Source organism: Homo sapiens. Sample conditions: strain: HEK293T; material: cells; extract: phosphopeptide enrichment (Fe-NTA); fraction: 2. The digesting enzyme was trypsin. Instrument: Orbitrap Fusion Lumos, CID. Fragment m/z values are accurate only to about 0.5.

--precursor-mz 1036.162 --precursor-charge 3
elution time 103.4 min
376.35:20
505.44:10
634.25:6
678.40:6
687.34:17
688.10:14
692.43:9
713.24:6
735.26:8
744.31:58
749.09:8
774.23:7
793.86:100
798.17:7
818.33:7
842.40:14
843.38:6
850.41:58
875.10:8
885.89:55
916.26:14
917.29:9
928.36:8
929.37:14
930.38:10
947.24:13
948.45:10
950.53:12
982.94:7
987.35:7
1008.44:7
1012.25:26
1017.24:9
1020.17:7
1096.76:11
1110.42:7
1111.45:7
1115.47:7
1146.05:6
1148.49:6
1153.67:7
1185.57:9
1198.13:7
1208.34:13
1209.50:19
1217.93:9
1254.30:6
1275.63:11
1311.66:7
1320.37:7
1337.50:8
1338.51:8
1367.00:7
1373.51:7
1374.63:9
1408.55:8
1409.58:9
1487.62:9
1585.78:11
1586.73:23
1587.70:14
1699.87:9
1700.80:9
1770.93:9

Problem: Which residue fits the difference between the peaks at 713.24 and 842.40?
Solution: The residue mass of glutamate (E) is 129.04, which matches the gap of 129.16.

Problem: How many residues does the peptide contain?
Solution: 22 residues.

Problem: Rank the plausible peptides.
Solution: (tmt)-LEQLESGEEELVLAEYES(ph)DEEK(tmt), probability 0.90

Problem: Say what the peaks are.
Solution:
m/z 376.35: y1
m/z 505.44: y2
m/z 634.25: y3
m/z 687.34: b10^2+
m/z 713.24: b4
m/z 744.31: b11^2+
m/z 793.86: b12^2+
m/z 842.40: b5
m/z 843.38: b5 isotope
m/z 850.41: b13^2+
m/z 885.89: b14^2+
m/z 916.26: y5
m/z 917.29: y5 isotope
m/z 929.37: b6
m/z 930.38: b6 isotope
m/z 947.24: y6-98 or y14-98^2+
m/z 987.35: y14-18^2+
m/z 1012.25: y15-98^2+
m/z 1110.42: y7-98
m/z 1115.47: b8
m/z 1148.49: y18-98^2+
m/z 1208.34: y7
m/z 1254.30: y19^2+
m/z 1320.37: y8-17
m/z 1337.50: y8
m/z 1338.51: y8 isotope
m/z 1408.55: y9
m/z 1409.58: y9 isotope
m/z 1585.78: b12

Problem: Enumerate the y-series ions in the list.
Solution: y1, y2, y3, y5, y7, y8, y9 and y19.